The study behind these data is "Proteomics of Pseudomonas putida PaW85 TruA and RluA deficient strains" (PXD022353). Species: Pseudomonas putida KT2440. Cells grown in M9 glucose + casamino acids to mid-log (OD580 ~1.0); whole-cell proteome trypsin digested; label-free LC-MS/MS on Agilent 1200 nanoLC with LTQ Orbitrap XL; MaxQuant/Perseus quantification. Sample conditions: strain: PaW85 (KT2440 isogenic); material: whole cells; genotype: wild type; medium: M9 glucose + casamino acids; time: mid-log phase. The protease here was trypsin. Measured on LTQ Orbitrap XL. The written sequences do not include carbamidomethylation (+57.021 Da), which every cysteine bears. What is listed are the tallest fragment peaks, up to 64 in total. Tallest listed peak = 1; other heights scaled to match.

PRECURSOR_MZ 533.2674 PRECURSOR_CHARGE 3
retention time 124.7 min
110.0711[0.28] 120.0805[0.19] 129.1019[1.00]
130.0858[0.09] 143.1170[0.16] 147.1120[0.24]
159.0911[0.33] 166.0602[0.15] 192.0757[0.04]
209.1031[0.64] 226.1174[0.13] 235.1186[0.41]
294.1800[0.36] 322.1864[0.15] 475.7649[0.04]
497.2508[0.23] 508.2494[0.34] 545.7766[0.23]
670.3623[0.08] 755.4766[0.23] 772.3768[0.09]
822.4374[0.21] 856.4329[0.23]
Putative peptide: AHLADPHWAYFAAK
Confidence: 99%
Modified residues: none
Chemical formula: C77H104N20O18
Source protein: XenA (xenA, Q88NF7)
Protein positions: 327-340
Protein's organism: Pseudomonas putida
Assigned peaks: 110.07 (H immonium), 120.08 (F immonium), 129.10 (y1-H2O), 130.09 (y1-NH3), 147.11 (y1), 159.09 (W immonium), 209.10 (b2), 235.12 (int PH), 322.19 (b3), 497.25 (y8++), 508.25 (b5), 545.78 (y9++), 856.43 (y7)